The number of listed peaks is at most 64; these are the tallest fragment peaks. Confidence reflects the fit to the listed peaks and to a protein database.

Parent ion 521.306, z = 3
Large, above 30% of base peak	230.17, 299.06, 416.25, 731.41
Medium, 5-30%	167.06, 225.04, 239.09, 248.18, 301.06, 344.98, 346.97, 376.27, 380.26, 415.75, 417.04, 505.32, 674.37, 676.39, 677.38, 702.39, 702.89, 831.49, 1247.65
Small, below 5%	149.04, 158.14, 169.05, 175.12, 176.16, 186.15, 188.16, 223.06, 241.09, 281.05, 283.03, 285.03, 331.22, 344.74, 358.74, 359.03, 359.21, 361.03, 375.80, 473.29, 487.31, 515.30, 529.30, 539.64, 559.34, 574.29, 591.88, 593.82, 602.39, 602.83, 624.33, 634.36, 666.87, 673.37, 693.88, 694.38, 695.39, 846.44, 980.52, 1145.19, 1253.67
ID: (+229.16)-EK(+229.16)DPEEK(+229.16)
How sure: secure
Other possibilities: n/a
PTMs: a TMT 6/10/11-plex tag on the N-terminus, a TMT 6/10/11-plex tag on K2 and a TMT 6/10/11-plex tag on K7
Molecular formula: C60[13C]12H119N12[15N]3O22
Intensity explained: 45%
Backbone bonds with an ion: 6 of 6
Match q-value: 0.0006
Protein's organism: Homo sapiens
Precursor neutral mass: 1560.896 Da
Order not shown by the fragments: none
What each peak is: 230.17 -> tag ion | 331.22 -> a(1) | 358.74 -> b(2)++ | 359.21 -> b(1) | 376.27 -> y(1) | 416.25 -> b(3)++ | 487.31 -> y(2)-H2O | 505.32 -> y(2) | 515.30 -> precursor-H2O+++ | 529.30 -> b(5)++ | 593.82 -> b(6)++ | 634.36 -> y(3) | 731.41 -> y(4) | 831.49 -> b(3) | 846.44 -> y(5)

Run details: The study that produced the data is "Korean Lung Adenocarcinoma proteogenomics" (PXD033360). The sample is from Homo sapiens. Sample details: material: lung tissue; clinical group: never-smoker lung adenocarcinoma without EGFR or ALK alteration; extract: tryptic peptides, high-pH reversed-phase fraction, global proteome; fraction: 23. Digestion enzyme: trypsin. MS2 spectra: HCD, acquired on Q Exactive.